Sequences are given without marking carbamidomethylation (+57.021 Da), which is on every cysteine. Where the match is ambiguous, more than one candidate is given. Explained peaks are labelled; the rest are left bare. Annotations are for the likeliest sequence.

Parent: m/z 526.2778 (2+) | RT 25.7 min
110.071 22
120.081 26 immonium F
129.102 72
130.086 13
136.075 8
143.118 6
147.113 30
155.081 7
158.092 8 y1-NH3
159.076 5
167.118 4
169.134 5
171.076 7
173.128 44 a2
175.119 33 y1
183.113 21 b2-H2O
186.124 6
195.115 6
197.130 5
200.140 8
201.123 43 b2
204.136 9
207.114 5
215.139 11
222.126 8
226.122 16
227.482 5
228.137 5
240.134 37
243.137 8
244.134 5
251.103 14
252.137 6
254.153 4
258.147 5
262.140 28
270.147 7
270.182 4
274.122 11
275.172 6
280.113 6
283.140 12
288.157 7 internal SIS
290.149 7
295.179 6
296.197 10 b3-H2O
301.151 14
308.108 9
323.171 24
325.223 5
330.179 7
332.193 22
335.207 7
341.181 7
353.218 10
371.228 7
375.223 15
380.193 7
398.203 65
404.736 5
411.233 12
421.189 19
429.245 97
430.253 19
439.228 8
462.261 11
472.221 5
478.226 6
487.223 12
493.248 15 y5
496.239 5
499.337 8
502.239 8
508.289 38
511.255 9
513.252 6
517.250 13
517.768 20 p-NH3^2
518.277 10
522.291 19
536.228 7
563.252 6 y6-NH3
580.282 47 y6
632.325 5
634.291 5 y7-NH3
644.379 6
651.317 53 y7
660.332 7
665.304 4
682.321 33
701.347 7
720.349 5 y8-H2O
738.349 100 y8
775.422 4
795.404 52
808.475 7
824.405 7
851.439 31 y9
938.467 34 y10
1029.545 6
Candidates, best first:
1. ISISASGGGFR (confidence 99%)
PTMs: none
Calculated mass: 1050.5458 Da
Precursor mass error: -4.5 ppm
Intensity explained: 32%
Backbone bonds with an ion: 7 of 10
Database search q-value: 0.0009
From protein: Keratin, type II cytoskeletal 5 (KRT5, Q5XQN5)
Protein positions: 74-84
Taxon: Bos taurus
Precursor neutral mass: 1050.541 Da

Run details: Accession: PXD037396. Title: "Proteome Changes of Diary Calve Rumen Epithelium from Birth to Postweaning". This one is from Bos taurus. Sample conditions: strain: Holstein; material: rumen epithelium. The digest was prepared with trypsin. Data were collected with HCD fragmentation on Q Exactive HF.